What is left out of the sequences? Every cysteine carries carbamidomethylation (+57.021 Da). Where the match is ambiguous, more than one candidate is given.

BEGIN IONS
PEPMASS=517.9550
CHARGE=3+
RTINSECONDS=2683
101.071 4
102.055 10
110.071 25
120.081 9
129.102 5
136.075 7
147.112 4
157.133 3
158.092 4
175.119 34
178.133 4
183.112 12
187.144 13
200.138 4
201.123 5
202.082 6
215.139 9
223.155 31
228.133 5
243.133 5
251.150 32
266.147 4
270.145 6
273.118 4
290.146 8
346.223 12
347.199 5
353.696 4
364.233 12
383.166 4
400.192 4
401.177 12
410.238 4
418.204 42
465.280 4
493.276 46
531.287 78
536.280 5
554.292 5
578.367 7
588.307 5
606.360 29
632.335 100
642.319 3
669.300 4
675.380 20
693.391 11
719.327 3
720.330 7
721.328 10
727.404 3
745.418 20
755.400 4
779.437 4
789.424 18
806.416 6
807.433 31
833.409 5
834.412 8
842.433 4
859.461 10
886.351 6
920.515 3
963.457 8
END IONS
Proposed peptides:
1. HILELSNLTIQDR (99%)
Mods: none
Formula: C67H114N20O22
Monoisotopic mass: 1550.8417 Da
Error: +1.0 ppm
Share of listed intensity explained: 84%
Residues whose order the peaks leave open: H1-I2
Peak identities: Imm-Q = 101.071, Imm-E = 102.055, Imm-H = 110.071, y1-NH3 = 158.092, y1 = 175.119, internal LS-H2O = 183.112, internal LT-CO = 187.144, internal NL-CO = 200.138, internal LS = 201.123, internal SN = 202.082, internal LT = 215.139, a2 = 223.155, internal NL = 228.133, internal LE = 243.133, b2 = 251.150, y4 2+ = 266.147, y2-NH3 = 273.118, y2 = 290.146, b3-H2O = 346.223, b6 2+ = 347.199, b3 = 364.233, y3-H2O = 400.192, y3-NH3 = 401.177, y3 = 418.204, a4 = 465.280, b4 = 493.276, y4 = 531.287, a5 = 578.367, b5 = 606.360, y5 = 632.335, b6-H2O = 675.380, b6 = 693.391, y6-H2O = 727.404, y6 = 745.418, a7 = 779.437, b7-H2O = 789.424, b7 = 807.433, y7-NH3 = 842.433, y7 = 859.461, b8 = 920.515

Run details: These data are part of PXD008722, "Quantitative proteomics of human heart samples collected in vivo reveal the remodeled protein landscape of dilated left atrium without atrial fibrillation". Sample origin: Homo sapiens. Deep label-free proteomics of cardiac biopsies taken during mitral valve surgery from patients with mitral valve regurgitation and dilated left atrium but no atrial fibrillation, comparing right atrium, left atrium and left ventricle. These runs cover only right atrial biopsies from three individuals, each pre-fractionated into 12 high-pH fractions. The sample was digested using trypsin. For these measurements the instrument was Q Exactive and fragmentation was done by HCD.